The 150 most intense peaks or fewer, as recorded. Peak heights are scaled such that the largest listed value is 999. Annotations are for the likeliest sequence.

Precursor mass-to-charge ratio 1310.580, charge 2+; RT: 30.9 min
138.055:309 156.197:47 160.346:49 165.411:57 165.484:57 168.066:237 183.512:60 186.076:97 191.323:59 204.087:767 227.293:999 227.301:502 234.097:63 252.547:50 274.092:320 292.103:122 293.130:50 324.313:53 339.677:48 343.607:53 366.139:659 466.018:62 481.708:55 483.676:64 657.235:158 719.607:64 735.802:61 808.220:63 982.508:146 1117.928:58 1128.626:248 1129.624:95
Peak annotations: no assignments
Possible sequences: no confident match
Precursor neutral mass: 2619.145 Da

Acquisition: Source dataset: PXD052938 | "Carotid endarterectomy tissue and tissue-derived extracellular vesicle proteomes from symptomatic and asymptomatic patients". Source species: Homo sapiens. enzyme=trypsin. Which instrument and fragmentation? Orbitrap Exploris 480 and HCD.